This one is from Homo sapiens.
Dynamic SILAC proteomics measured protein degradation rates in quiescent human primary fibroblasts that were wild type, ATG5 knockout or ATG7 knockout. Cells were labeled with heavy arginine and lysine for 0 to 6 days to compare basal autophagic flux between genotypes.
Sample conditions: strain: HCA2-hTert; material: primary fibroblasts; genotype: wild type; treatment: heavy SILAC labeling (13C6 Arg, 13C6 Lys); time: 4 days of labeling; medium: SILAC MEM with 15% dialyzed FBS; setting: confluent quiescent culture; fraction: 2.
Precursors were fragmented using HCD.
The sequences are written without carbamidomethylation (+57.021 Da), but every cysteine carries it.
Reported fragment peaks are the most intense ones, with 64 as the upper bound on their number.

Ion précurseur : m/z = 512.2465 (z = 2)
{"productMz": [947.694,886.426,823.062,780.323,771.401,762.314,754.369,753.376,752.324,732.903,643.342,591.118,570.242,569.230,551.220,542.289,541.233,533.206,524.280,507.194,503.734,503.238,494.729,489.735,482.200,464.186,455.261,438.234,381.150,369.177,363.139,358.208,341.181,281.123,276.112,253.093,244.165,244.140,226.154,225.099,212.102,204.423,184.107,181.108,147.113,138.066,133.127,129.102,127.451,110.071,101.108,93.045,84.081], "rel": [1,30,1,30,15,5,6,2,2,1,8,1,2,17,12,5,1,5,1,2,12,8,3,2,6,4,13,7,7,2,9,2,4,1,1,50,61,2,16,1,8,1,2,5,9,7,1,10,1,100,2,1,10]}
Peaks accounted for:
147.113: y1
244.165: y2
358.208: y3
455.261: y4
542.289: y5
643.342: y6
771.401: y7
886.426: y8
253.093: b2
381.150: b3
482.200: b4
569.230: b5
780.323: b7
129.102: y1-18
226.154: y2-18
341.181: y3-17
438.234: y4-17
524.280: y5-18
754.369: y7-17
363.139: b3-18
464.186: b4-18
551.220: b5-18
276.112: b5-18^2
762.314: b7-18
225.099: a2
541.233: a5
503.238: p-18^2
503.734: p-17^2
184.107: PN-28 internal
212.102: PN internal
84.081: immonium K-17
101.108: immonium K
110.071: immonium H
Peptide call: HDQTSPNPK 99%
Elemental formula: C42H66N14O16
Calculated monoisotopic mass: 1022.4781 Da
Share of listed intensity explained: 92%
Cleavages seen: 8 of 8
Protein: Tricarboxylate transport protein, mitochondrial (SLC25A1, P53007)
Protein positions: 152-160
Organism: Homo sapiens
Precursor neutral mass: 1022.478 Da